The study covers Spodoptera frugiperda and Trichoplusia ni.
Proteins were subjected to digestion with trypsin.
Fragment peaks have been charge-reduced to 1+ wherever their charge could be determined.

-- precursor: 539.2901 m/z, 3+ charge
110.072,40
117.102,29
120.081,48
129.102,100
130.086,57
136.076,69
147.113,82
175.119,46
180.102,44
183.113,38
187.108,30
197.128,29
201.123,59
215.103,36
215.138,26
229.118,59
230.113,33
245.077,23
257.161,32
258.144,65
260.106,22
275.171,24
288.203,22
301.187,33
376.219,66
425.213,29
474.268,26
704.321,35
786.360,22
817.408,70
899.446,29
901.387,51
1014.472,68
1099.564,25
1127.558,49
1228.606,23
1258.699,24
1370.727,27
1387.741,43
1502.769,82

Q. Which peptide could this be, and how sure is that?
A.
- IDEIEREEIITQK, 99%

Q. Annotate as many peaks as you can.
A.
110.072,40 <none>
117.102,29 <none>
120.081,48 <none>
129.102,100 <y1-H2O>
130.086,57 <y1-NH3>
136.076,69 <none>
147.113,82 <y1>
175.119,46 <none>
180.102,44 <y3-NH3++>
183.113,38 <none>
187.108,30 <none>
197.128,29 <internal-IT-H2O>
201.123,59 <a2>
215.103,36 <none>
215.138,26 <internal-IT>
229.118,59 <b2>
230.113,33 <internal-TQ>
245.077,23 <internal-DE>
257.161,32 <y2-H2O>
258.144,65 <y2-NH3>
260.106,22 <none>
275.171,24 <y2>
288.203,22 <none>
301.187,33 <none>
376.219,66 <y3>
425.213,29 <none>
474.268,26 <none>
704.321,35 <none>
786.360,22 <none>
817.408,70 <none>
899.446,29 <none>
901.387,51 <none>
1014.472,68 <b8>
1099.564,25 <a9>
1127.558,49 <b9>
1228.606,23 <none>
1258.699,24 <y10>
1370.727,27 <y11-NH3>
1387.741,43 <y11>
1502.769,82 <y12>

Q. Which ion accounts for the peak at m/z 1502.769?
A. The ion observed at m/z 1502.769 is y12. It represents the last 12 residues (DEIEREEIITQK), charge 1+.